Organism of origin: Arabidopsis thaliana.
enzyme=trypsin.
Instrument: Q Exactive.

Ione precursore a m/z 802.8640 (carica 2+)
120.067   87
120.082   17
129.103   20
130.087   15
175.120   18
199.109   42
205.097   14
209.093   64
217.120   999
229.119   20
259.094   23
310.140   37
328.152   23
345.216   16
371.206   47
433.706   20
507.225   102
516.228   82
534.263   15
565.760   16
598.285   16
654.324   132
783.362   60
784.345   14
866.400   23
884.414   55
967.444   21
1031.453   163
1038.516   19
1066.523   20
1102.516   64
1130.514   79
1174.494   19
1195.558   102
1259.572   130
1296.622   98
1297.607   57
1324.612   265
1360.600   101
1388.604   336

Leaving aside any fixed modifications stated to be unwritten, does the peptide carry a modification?
Yes, specifically oxidation on M9.

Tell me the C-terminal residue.
Threonine, written T.

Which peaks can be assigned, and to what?
y1 +T at 120.07 | y2 +P at 217.12 | b3 +VDR at 371.21 | b6 +PAD at 654.32 | b7 +E at 783.36 | b8 +T at 884.41 | b9 +M(ox) at 1031.45 | b9^2+ at 516.23 | b10 +V at 1130.51 | b10^2+ at 565.76 | b11 +E at 1259.57 | b12 +E at 1388.60 | y2-H2O at 199.11 | y3-H2O at 328.15 | b8-H2O at 866.40 | b8-H2O^2+ at 433.71 | b9-H2O^2+ at 507.23 | b10-CH4SO at 1066.52 | b11-CH4SO at 1195.56 | b12-CH4SO at 1324.61 | internal-VE at 229.12 | internal-EE at 259.09

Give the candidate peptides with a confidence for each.
VDRPADETM(ox)VEEPT
Posterior probability: 0.99

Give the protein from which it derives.
Small ribosomal subunit protein eS1y (RPS3AB, Q42262), residues 244 to 257; the same sequence is also encoded elsewhere (other genes: 1).

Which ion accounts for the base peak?
m/z: 217.120 | Ion: y2 | Description: the last 2 residues (PT), charge 1+

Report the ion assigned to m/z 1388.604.
mz=1388.604; ion=b12; description=the first 12 residues (VDRPADETMVEE), charge 1+